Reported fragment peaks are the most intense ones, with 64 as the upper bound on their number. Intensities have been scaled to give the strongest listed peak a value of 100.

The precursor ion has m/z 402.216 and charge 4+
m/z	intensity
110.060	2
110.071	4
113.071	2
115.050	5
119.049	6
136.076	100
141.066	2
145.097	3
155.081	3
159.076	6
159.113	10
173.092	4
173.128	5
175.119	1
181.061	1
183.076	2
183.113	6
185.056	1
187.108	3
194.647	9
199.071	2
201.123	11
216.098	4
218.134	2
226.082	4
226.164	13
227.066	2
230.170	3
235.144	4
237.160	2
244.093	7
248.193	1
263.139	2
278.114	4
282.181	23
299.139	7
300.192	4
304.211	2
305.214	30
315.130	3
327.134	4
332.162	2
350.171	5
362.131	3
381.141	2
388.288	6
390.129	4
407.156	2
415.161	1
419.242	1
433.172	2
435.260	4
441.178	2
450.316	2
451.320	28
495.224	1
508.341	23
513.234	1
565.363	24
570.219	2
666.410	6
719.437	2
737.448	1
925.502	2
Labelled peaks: y1 +K(+304.21) at 451.32, y1++ at 226.16, y2 +G at 508.34, y3 +G at 565.36, y4 +T at 666.41, y5 +A at 737.45, b2 +IS at 201.12, b3 +V at 300.19, y5-H2O at 719.44, b2-H2O at 183.11, b3-H2O at 282.18, a2 at 173.13, internal GG at 115.05, internal TG-H2O at 141.07, internal AT-CO at 145.10, internal AT-H2O at 155.08, internal TG at 159.08, internal SV-CO at 159.11, internal AT at 173.09, internal SV at 187.11, internal TGG at 216.10, internal NE-H2O at 226.08, internal VY-CO at 235.14, internal NE at 244.09, internal VY at 263.14, internal YN at 278.11, internal YY-CO at 299.14, internal NEA at 315.13, internal YY at 327.13, internal SVY-H2O at 332.16, internal SVY at 350.17, internal YNE at 407.16, internal YYN at 441.18, internal SVYY at 513.23, internal YYNE at 570.22, imm Y at 136.08, tag ion at 305.21
Plausible peptides: {"ISVYYNEATGGK(+304.21)": 0.99}
Mods: a TMTpro tag on K12 | Chemical formula: C66[13C]7H113N15[15N]2O23 | Monoisotopic mass: 1604.8371 Da | Share of listed intensity explained: 84% | Bond coverage: 7 of 11 | Source protein: Tubulin beta-5 chain (Tubb5, P69897) | Protein positions: 47-58 | Order taken from the database: I1-S2, Y4-E7

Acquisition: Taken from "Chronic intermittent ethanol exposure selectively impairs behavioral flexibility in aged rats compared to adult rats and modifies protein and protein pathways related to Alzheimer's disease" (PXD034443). The sample was taken from Rattus norvegicus. The sample: material: hippocampus; time: young adult (8 weeks old at start); tmt mix: ethanol gavage and water gavage rats; fraction: 20. Digested with trypsin. The experiment used Q Exactive HF as its mass spectrometer.